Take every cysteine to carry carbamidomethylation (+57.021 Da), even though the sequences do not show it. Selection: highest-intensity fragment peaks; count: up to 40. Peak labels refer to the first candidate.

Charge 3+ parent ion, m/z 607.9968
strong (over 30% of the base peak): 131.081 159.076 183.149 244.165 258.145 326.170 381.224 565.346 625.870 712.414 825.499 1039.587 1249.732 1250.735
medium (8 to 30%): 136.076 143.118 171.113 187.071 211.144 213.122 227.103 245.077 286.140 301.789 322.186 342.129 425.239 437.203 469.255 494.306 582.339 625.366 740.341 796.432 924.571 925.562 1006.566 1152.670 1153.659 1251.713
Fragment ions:
y2 +PK	244.165
y3 +H	381.224
y4 +L	494.306
y5 +A	565.346
y6 +F	712.414
y7 +L	825.499
y8 +V	924.571
y9 +D	1039.587
y10 +I	1152.670
y11 +P	1249.732
y11^2	625.366
b2 +SA	159.076
b3 +V	258.145
a2	131.081
int. AV-CO	143.118
int. AV	171.113
int. PI-CO	183.149
int. AD	187.071
int. PI	211.144
int. EP	227.103
int. DE	245.077
int. VAD	286.140
int. ALH	322.186
int. PID	326.170
int. DEP	342.129
int. PIDV	425.239
int. FALH	469.255
y11 isotope	1250.735
Ranking:
  SAVADEPIDVLFALHPK 0.99
Molecular formula: C84H132N20O25; Explained intensity: 82%; Cleavages seen: 12 of 16; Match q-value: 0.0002; Observed mass: 1820.969 Da; Order taken from the database: S1-A2, A4-E6, P16-K17

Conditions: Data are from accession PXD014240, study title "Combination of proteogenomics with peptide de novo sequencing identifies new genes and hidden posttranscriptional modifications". Taxon: Sordaria macrospora. Proteins were proteolysed with trypsin.